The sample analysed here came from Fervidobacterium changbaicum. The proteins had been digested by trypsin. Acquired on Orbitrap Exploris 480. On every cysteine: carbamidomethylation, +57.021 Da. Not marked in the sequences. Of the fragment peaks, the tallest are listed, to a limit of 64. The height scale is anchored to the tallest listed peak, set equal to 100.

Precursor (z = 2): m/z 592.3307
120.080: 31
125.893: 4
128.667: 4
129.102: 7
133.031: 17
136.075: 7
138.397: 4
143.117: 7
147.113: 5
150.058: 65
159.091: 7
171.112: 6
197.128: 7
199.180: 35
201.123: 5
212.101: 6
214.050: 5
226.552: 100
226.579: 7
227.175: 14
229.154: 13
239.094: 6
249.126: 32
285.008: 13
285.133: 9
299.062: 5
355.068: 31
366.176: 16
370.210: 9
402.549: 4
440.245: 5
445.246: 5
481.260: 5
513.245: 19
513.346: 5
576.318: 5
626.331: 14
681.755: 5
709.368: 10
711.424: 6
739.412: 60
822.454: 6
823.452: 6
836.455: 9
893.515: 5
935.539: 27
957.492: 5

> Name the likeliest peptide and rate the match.
ILEVHFPVVM [0.99]

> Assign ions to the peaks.
120.080 (immonium F), 150.058 (y1), 197.128 (internal PV), 199.180 (a2), 227.175 (b2), 249.126 (y2), 285.133 (internal HF), 366.176 (internal EVH), 370.210 (b6++), 445.246 (y4), 513.245 (internal EVHF), 739.412 (b6), 935.539 (b8), 957.492 (y8)